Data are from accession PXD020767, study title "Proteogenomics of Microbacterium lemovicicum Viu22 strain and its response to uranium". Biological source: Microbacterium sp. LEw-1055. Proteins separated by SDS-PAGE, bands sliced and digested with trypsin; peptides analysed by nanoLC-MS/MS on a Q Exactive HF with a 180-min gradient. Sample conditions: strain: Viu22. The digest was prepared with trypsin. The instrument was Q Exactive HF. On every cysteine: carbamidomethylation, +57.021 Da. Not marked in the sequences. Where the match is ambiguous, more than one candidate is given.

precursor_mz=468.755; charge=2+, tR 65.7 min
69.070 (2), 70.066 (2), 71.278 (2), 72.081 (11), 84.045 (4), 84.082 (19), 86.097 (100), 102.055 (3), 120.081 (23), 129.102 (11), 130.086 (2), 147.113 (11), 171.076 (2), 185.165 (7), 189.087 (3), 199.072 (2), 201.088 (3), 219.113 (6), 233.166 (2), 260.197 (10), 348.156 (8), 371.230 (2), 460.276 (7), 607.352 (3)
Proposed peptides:
  ESIFAEIK, high, 99%
Elemental formula: C43H69N9O14 | Monoisotopic mass: 935.4964 Da | Bond coverage: 4 of 7 | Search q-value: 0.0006 | Order taken from the database: E1-I3, A5-E6
Fragment annotation: 84.045 [immonium E-H2O]; 84.082 [immonium K-NH3]; 86.097 [immonium L/I]; 102.055 [a1]; 120.081 [immonium F]; 129.102 [y1-H2O]; 130.086 [y1-NH3]; 147.113 [y1]; 189.087 [a2]; 199.072 [b2-H2O]; 201.088 [int(AE)]; 219.113 [int(FA)]; 260.197 [y2]; 348.156 [int(FAE)]; 371.230 [y3-H2O]; 460.276 [y4]; 607.352 [y5]